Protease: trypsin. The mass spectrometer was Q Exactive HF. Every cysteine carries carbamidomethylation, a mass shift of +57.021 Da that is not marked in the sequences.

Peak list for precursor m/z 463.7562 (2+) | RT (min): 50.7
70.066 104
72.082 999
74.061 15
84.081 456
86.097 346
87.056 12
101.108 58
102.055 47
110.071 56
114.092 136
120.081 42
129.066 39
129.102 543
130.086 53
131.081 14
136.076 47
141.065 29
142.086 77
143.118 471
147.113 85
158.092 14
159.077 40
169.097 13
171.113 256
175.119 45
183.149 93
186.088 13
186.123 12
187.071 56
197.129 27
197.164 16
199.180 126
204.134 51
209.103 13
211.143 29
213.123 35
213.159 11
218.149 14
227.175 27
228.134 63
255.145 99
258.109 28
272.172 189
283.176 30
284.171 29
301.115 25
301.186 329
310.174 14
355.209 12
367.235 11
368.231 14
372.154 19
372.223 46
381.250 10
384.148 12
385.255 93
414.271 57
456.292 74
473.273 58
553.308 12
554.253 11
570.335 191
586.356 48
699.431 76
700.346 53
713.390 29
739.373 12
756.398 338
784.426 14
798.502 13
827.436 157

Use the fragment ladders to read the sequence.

With a charge of 2+, the precursor at m/z 463.7562 amounts to 925.498 Da as a neutral molecule.

We read the y series from the C-terminus, starting from water plus a proton (19.018):
y1 175.119: +156.101 = R
y2 272.172: +97.053 = P
y3 385.255: +113.083 = L/I
y4 456.292: +71.037 = A
y5 570.335: +114.043 = N
y ion 756.398: +186.063 = a gap, perhaps W, or A + D, or E + G
y ion 827.436: +71.038 = A
End of the y ladder to MH+: 99.07 = V

b ladder, starting at 1.007 for a proton, read from the N-terminus:
b2 171.113: +170.106 = a gap, perhaps A + V, or G + L/I
b3 228.134: +57.021 = G

The complement of y 570.335 lies 129.04 from b 228.134: E

Assigned peptide VAGENALPR, theoretical mass 925.498 Da. Telling L from I takes more than these masses.

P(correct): 99%
Identified fragments: imm P at 70.066; imm V at 72.082; imm L/I at 86.097; imm N at 87.056; imm E at 102.055; AG internal at 129.066; a2 at 143.118; y1-NH3 at 158.092; GE-CO internal at 159.077; b2 at 171.113; y1 at 175.119; LP-CO internal at 183.149; NA internal at 186.088; GE internal at 187.071; LP internal at 211.143; b3 at 228.134; y2-NH3 at 255.145; AGE internal at 258.109; y2 at 272.172; GEN internal at 301.115; y3-NH3 at 368.231; AGEN internal at 372.154; y3 at 385.255; y4 at 456.292; y5-NH3 at 553.308; y5 at 570.335; y7-NH3 at 739.373; y7 at 756.398; y8 at 827.436
Another precursor seems to contribute: KVLITAPGK [z=2] - y1 at 147.113; y2 at 204.134; y3 at 301.186; y4 at 372.223; y5 at 473.273; y6 at 586.356; y8 at 798.502